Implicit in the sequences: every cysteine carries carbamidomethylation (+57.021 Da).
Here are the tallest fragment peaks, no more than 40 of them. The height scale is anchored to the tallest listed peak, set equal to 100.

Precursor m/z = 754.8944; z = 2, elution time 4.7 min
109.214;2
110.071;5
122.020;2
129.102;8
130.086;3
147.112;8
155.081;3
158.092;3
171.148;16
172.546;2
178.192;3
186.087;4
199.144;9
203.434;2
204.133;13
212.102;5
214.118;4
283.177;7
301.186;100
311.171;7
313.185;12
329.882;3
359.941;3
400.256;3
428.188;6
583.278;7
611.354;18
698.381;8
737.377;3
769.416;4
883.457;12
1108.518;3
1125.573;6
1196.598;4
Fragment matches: y1 at 147.112, y2 at 204.133, y3 at 301.186, y4 at 400.256, y6 at 611.354, y7 at 698.381, y8 at 769.416, y9 at 883.457, y11 at 1125.573, y12 at 1196.598, b2 at 199.144, b3 at 313.185, y1-18 at 129.102, y1-17 at 130.086, y3-18 at 283.177, y11-17 at 1108.518, a2 at 171.148, int PG at 155.081, int NA-28 at 158.092, int NA at 186.087, int PN at 212.102, int VN at 214.118, int PNV at 311.171, int NANQ at 428.188
Candidate sequences: {"VVNANQNASPNVPGK": 0.99}
Mods: none
Monoisotopic mass: 1507.7743 Da
Error: -0.0 ppm
Intensity explained: 89%
Bonds covered: 11 of 14
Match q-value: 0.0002
Observed mass: 1507.774 Da
Order taken from the database: N5-Q6, P10-N11

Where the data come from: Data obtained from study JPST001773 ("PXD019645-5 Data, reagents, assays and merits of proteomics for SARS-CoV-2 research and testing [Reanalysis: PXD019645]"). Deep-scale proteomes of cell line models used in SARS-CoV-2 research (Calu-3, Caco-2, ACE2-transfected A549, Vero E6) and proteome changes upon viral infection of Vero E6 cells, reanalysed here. The proteins were cleaved with trypsin. These spectra were measured on Orbitrap Fusion Lumos.